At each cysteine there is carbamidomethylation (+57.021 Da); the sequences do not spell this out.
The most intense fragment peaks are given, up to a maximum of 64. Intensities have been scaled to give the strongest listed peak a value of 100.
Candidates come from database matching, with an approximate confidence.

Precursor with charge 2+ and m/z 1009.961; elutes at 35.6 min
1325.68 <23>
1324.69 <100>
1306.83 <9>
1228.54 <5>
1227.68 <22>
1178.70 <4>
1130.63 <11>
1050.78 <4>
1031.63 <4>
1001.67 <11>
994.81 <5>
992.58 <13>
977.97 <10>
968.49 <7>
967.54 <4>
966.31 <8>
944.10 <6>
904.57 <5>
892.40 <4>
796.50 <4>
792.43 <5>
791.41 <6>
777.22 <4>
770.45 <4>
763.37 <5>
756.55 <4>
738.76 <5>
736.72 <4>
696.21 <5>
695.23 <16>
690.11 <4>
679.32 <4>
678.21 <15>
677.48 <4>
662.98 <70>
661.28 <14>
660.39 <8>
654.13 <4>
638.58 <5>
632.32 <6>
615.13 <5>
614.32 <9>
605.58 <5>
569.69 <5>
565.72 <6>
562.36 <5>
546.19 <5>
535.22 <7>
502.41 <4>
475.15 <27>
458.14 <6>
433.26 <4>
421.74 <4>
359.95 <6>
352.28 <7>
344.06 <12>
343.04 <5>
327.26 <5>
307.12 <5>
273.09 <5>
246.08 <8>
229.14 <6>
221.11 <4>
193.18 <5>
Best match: GYMNNDPPPELNDEASKK - firm
Backbone bonds with an ion: 10 of 17
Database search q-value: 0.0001
Stretches of unproven order: G1-Y2, N4-D6, P9-E10, A15-K18
Annotation: y_4+ (433.26) | y_5+ (562.36) | y_6+ (677.48) | y_7+ (791.41) | y_8+ (904.57) | y_10+ (1130.63) | y_11+ (1227.68) | y_11++ (614.32) | y_12+ (1324.69) | y_12++ (662.98) | b_2+ (221.11) | b_3+ (352.28) | b_6+ (695.23) | b_11+ (1228.54) | y_6-NH3+ (660.39) | b_6-NH3+ (678.21) | b_9-H2O+ (968.49) | a_2+ (193.18) | b_6-NH3+ M+1 (679.32) | b_6+ M+1 (696.21) | y_12+ M+1 (1325.68)

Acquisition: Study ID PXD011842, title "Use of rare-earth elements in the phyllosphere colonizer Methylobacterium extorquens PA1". This one is from Methylorubrum extorquens PA1. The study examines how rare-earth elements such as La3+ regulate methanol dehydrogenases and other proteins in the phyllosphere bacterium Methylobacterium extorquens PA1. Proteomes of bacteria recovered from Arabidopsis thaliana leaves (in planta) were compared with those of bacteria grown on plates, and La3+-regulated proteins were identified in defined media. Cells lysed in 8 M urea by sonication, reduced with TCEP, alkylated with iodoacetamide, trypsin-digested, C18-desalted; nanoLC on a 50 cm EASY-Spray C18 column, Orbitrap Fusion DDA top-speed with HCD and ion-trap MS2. Experimental condition: strain: PA1; material: bacterial cells; setting: in planta (Arabidopsis thaliana phyllosphere). Digestion was done with trypsin. MS/MS on Orbitrap Fusion, fragmentation by HCD. Expect fragment mass errors of up to 0.5 m/z.